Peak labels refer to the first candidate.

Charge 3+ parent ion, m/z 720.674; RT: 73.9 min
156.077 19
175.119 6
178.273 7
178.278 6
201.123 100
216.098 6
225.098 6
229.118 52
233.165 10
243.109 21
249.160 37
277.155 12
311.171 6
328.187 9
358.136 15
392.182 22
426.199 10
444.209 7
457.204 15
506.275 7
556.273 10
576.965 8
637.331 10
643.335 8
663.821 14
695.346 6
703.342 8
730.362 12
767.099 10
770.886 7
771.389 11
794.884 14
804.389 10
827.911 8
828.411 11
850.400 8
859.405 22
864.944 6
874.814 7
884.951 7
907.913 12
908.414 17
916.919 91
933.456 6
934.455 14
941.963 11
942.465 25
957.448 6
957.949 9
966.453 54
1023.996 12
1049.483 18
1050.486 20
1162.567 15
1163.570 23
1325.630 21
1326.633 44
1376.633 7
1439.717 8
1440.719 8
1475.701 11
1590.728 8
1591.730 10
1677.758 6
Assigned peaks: y1 +H at 156.08; y2 +S at 243.11; y3 +D at 358.14; y4 +V at 457.20; y5 +V at 556.27; y6 +F at 703.34; y7 +T at 804.39; y11++ at 637.33; y13++ +AD at 730.36; y14++ +E at 794.88; y15++ +E at 859.41; y16++ +D at 916.92; y17++ +V at 966.45; b2 +DL at 229.12; b3 +V at 328.19; y2-H2O at 225.10; y15-H2O++ at 850.40; y16-H2O++ at 907.91; y17-H2O++ at 957.45; a2 at 201.12; y16-H2O++ 13C at 908.41; y17-H2O++ 13C at 957.95
Assignment: DLVDEEADERLATFVVDSH - 99%
Molecular formula: C92H142N24O36
Calculated mass: 2159.0019 Da
Cleavages seen: 13 of 18
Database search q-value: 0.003
Termini: one end was not made by the enzyme
Order not shown by the fragments: D1-L2, A7-D8, E9-A12

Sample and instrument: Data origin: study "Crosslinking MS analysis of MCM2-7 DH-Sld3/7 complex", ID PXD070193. The material is from Saccharomyces cerevisiae. Sample conditions: run type: fraction series; material: purified MCM2-7 double hexamer-Sld3/Sld7 protein complex; treatment: BS3 crosslinking; dose: 5 mM BS3; extract: tryptic peptides, size exclusion enriched crosslinked peptides; fraction: SEC fraction 8. The digesting enzyme was trypsin. What were the spectra measured on? Orbitrap Fusion Lumos.